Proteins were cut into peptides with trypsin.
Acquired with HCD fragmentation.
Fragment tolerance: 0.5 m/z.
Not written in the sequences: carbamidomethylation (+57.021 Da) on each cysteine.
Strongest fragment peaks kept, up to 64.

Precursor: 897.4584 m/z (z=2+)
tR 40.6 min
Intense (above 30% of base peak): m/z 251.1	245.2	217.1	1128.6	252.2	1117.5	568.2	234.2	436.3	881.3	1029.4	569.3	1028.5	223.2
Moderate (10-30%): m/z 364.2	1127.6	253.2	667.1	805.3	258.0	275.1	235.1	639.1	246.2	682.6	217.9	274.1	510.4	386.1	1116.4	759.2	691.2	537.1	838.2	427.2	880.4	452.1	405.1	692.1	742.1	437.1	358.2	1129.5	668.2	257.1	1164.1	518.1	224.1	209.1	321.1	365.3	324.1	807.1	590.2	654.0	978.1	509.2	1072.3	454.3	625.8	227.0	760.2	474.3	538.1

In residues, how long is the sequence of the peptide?
Residue count: 15.

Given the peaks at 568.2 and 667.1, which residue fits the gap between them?
Taking the difference yields 98.9, in agreement with valine (V), residue mass 99.1.

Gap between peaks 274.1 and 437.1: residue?
Subtraction gives 163.0, which matches the residue mass of tyrosine (Y) (163.1).

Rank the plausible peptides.
DEWHVVGLVGQHYVR
Chance of being right: 99%

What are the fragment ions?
{"a2": 217.1, "b2-H2O": 227.0, "b2": 245.2, "y2-NH3": 257.1, "y2": 274.1, "y3": 437.1, "b4": 568.2, "b5": 667.1, "y6": 759.2, "b7-H2O": 805.3, "y9": 1028.5, "y10": 1127.6}